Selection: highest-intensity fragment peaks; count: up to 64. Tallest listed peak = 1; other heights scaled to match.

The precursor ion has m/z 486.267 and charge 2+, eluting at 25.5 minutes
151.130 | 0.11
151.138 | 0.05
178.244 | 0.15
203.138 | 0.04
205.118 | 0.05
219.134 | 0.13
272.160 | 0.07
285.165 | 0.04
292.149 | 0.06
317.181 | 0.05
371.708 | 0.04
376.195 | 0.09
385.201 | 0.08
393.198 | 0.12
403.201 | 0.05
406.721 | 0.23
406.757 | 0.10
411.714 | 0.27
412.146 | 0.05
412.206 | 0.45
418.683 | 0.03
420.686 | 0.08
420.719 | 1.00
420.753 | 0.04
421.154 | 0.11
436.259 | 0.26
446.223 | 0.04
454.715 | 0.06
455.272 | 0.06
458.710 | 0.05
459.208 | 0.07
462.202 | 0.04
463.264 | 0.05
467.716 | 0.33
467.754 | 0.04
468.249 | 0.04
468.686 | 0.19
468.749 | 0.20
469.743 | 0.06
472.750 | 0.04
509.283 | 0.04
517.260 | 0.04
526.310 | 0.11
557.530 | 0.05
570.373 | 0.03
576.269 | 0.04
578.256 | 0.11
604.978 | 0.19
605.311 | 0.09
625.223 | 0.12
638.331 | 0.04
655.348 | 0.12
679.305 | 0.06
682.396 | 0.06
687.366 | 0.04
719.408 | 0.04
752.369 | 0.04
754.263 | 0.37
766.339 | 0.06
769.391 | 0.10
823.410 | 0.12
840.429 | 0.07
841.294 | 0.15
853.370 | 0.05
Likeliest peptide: QRVAAENAL
Chance of being right: 0.99
Formula: C40H70N14O14; Matched intensity: 42%; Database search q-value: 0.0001; Protein: Golgin subfamily B member 1 (GOLGB1, Q14789); Precursor neutral mass: 970.519 Da; Order not fixed by the main ion series: Q1-R2, V3-A4
Interpreted peaks: 203.138 y2; 317.181 y3; 446.223 y4; 517.260 y5; 687.366 y7; 285.165 b2; 455.272 b4; 526.310 b5; 655.348 b6; 769.391 b7; 385.201 b7++; 840.429 b8; 420.719 b8++; 219.134 b4-H2O++; 509.283 b5-NH3; 638.331 b6-NH3; 752.369 b7-NH3; 376.195 b7-H2O++; 823.410 b8-NH3; 411.714 b8-H2O++; 412.206 b8-NH3++

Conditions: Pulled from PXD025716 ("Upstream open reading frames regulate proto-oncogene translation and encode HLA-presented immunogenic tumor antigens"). Sample: Homo sapiens. Experimental condition: material: CD34-enriched hematopoietic progenitor cells from mobilized blood; clinical group: benign (no hematological malignancy); extract: HLA class I peptides (W6/32 immunoaffinity); method: nano-LC-MS/MS, Orbitrap Fusion Lumos, CID, positive. These peptides were analyzed without prior protease digestion. Tandem mass spectra were obtained by CID.